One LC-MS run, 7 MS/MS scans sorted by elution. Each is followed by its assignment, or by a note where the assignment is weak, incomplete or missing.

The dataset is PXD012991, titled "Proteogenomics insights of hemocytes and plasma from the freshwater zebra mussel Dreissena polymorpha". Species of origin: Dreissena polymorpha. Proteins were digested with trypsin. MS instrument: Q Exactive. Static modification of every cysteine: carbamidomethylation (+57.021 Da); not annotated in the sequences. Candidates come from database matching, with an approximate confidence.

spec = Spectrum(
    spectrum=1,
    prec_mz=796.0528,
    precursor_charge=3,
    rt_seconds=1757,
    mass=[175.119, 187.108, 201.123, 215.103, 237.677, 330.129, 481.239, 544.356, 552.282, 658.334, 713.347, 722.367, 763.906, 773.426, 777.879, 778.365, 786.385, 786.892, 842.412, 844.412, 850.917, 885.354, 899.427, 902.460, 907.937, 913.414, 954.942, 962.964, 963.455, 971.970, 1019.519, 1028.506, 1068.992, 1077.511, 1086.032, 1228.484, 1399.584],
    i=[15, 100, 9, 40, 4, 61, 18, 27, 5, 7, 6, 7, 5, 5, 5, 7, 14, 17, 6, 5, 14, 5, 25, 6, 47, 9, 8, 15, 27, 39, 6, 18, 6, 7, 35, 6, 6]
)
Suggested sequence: unidentified

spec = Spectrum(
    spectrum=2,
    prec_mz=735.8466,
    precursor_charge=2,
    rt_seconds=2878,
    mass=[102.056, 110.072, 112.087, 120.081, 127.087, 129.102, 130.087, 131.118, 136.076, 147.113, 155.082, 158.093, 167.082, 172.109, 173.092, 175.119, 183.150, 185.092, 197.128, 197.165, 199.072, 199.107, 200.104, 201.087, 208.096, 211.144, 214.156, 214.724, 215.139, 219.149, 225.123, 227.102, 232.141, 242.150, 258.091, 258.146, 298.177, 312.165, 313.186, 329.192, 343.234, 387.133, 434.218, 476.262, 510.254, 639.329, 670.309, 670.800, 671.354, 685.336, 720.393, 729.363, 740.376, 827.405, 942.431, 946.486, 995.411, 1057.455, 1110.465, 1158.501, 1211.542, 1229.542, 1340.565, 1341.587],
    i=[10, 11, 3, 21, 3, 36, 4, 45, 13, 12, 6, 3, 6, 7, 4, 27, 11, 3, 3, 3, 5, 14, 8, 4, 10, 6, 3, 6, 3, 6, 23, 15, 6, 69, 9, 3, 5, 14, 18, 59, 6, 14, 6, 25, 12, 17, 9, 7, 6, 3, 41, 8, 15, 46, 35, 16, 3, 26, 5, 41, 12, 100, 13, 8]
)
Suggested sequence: no reliable match

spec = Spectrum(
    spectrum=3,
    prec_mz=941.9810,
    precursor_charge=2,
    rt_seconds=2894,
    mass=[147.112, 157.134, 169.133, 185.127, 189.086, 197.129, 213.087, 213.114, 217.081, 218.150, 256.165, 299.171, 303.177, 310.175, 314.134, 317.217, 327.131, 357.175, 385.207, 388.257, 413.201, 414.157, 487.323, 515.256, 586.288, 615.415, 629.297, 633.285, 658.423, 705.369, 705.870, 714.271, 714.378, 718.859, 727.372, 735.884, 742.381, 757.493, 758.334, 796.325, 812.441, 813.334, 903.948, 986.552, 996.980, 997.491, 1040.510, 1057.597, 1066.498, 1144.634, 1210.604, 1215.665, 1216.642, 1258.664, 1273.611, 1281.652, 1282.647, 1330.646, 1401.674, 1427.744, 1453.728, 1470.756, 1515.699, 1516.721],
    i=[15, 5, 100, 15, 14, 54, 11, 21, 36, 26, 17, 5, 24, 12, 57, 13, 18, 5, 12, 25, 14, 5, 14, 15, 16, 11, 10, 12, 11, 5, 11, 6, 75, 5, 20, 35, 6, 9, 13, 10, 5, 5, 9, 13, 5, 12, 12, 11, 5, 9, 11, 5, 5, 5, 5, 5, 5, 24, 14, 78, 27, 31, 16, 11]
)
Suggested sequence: no peptide assigned

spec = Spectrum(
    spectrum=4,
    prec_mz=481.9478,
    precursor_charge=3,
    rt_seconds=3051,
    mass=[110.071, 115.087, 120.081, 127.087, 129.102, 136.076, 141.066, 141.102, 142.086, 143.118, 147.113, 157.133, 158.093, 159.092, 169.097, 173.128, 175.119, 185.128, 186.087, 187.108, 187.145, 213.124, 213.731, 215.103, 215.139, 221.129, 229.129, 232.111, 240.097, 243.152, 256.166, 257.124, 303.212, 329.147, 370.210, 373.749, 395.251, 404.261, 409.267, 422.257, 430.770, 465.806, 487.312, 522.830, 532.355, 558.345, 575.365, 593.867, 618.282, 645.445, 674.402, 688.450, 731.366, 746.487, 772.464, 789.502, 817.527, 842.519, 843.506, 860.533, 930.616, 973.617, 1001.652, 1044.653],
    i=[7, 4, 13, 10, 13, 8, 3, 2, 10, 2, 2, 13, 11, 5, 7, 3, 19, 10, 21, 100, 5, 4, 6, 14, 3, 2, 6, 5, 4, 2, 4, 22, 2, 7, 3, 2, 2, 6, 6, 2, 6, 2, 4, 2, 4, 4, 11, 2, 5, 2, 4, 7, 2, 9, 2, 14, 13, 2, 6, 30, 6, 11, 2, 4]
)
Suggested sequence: DVNTAIANIKTKR, 0.85; another sequence or form, 0.15
Modifications: none; Bond coverage: 7 of 12; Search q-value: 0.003; Order not shown by the fragments: D1-V2, T4-N8
What each peak is:
* 175.119 = y1
* 303.212 = y2
* 404.261 = y3
* 532.355 = y4
* 645.445 = y5
* 558.345 = y10(2+)
* 215.103 = b2
* 329.147 = b3
* 158.093 = y1-17
* 187.108 = a2
* 256.166 = internal-AIA
* 370.210 = internal-AIAN

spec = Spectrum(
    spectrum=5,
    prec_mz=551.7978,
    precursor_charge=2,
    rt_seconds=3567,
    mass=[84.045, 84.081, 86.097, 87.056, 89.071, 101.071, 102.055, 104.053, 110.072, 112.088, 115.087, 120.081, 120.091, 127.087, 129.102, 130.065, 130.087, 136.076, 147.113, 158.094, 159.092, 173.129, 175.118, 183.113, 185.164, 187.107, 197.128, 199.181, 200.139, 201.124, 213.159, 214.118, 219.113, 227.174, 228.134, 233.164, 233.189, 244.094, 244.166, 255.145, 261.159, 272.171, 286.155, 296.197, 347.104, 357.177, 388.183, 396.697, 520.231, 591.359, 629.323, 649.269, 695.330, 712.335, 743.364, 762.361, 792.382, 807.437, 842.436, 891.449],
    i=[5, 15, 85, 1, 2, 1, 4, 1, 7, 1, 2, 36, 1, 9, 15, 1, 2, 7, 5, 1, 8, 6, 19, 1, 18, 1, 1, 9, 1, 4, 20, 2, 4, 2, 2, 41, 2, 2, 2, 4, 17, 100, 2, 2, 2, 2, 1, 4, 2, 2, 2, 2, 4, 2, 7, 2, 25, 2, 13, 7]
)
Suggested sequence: FIVNELDPR, 0.70; another sequence or form, 0.30
What each peak is:
* 175.118 = y1
* 272.171 = y2
* 629.323 = y5
* 743.364 = y6
* 842.436 = y7
* 261.159 = b2
* 158.094 = y1-17
* 255.145 = y2-17
* 233.164 = a2
* 185.164 = internal-IV-28
* 213.159 = internal-IV
* 214.118 = internal-VN
* 244.094 = internal-NE
* 357.177 = internal-NEL
* 84.045 = imm E-18
* 86.097 = imm L/I
* 87.056 = imm N
* 102.055 = imm E
* 112.088 = imm R-17
* 120.081 = imm F

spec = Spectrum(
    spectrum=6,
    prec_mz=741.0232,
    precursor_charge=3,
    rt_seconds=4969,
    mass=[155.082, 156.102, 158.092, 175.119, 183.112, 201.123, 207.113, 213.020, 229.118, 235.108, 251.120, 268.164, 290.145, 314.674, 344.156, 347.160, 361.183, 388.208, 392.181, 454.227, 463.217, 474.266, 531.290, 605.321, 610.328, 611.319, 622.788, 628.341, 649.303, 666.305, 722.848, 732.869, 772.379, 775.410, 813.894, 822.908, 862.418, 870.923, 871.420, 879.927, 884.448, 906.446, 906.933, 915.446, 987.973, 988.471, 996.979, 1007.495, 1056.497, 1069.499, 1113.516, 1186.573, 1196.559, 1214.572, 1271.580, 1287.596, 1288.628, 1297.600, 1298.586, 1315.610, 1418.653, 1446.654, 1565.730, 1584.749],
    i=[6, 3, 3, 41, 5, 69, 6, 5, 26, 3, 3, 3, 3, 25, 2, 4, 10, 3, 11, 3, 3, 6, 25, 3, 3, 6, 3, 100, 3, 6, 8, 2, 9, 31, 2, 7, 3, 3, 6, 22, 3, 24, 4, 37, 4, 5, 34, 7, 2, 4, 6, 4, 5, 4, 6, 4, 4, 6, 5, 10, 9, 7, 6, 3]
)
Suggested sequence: unidentified

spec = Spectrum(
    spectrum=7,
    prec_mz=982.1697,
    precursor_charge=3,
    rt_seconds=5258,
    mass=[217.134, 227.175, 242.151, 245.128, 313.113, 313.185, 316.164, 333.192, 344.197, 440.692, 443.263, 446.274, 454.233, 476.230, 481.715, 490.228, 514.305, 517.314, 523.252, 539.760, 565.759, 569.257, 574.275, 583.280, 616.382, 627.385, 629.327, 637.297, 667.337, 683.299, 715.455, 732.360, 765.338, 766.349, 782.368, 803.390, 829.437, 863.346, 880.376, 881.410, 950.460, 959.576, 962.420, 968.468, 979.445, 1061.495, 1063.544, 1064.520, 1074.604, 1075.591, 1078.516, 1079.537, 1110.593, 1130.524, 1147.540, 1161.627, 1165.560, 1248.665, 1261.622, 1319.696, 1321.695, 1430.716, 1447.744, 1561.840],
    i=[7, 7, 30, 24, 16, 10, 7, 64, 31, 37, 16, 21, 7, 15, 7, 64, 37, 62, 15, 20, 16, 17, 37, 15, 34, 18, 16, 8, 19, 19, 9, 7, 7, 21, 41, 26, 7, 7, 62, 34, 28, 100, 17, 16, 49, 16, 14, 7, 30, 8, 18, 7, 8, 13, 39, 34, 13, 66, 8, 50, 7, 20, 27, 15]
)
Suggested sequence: no confident match